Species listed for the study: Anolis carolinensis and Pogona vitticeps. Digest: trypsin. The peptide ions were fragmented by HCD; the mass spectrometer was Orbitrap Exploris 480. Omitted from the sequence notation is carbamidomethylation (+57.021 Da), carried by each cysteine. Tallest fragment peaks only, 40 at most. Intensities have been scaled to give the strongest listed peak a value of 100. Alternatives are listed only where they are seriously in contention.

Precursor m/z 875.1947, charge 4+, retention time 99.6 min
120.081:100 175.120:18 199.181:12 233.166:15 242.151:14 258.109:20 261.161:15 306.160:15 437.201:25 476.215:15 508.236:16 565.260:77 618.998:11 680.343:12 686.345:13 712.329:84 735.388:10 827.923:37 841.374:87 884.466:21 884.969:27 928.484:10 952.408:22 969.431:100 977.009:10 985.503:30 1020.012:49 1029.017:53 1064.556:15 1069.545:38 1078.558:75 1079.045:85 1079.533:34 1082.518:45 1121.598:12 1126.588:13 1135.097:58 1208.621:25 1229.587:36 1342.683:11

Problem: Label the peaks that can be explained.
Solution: [(175.120, "y1 +R"), (306.160, "y2 +M"), (437.201, "y3 +M"), (508.236, "y4 +A"), (565.260, "y5 +G"), (712.329, "y6 +F"), (841.374, "y7 +E"), (969.431, "y8 +Q"), (1082.518, "y9 +L"), (1229.587, "y10 +F"), (1342.683, "y11 +L"), (735.388, "b12(2+)"), (827.923, "b14(2+) +GQ"), (884.466, "b15(2+) +I"), (618.998, "b16(3+) +S"), (985.503, "b17(2+) +D"), (1029.017, "b18(2+) +S"), (686.345, "b18(3+)"), (1078.558, "b19(2+) +V"), (1135.097, "b20(2+) +L"), (1208.621, "b21(2+) +F"), (952.408, "y8-17"), (476.215, "y8-18(2+)"), (1020.012, "b18-18(2+)"), (1069.545, "b19-18(2+)"), (1126.588, "b20-17(2+)"), (199.181, "a2"), (233.166, "internal LF-28"), (242.151, "internal LQ"), (258.109, "internal QE"), (261.161, "internal LF"), (120.081, "imm(F)"), (884.969, "b15(2+) isotope")]

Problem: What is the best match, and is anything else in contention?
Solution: {"LLQEDKETRDQIGQISDSVLFLQEFGAMMR": 0.99}

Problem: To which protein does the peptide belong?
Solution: Tripartite motif-containing protein 29 isoform X1 (TRIM29, A0A6J0TWC0, Pogona vitticeps), residues 370 to 399.